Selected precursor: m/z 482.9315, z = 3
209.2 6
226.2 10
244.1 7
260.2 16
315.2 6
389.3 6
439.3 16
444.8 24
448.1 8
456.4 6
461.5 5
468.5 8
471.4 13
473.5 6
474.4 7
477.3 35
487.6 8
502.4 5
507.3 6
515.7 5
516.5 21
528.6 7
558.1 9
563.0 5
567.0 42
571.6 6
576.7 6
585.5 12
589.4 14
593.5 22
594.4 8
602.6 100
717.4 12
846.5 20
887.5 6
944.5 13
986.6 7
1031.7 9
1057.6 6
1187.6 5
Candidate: DKATGKEQSIEIK, confident, 99%
Calculated mass: 1445.7726 Da | Error: +0.1 ppm | Intensity explained: 75% | Cleavages seen: 11 of 12
Peak annotations: b2-H2O = 226.2, b2 = 244.1, y2 = 260.2, b3 = 315.2, y3 = 389.3, y12+++ = 444.8, b9++ = 473.5, precursor-H2O+++ = 477.3, y8++ = 487.6, y4 = 502.4, y9-H2O++ = 507.3, y9++ = 516.5, y10-H2O++ = 558.1, y10++ = 567.0, b11-H2O++ = 585.5, y5 = 589.4, y11-H2O++ = 593.5, y11++ = 602.6, y6 = 717.4, y7 = 846.5, y9 = 1031.7, b11 = 1187.6

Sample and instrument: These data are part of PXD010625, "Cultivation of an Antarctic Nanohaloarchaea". The sample: run type: fraction series; organism: Candidatus Nanohaloarchaeum antarcticus with Halorubrum lacusprofundi (enrichment co-culture); material: cells (whole cell protein extract); extract: SDS-PAGE gel slice, in-gel trypsin digest; fraction: gel slice 52-95 kDa. enzyme=trypsin. The mass spectrometer used for acquisition was Orbitrap Fusion Lumos. The fragment scans are low resolution (about ±0.5 m/z).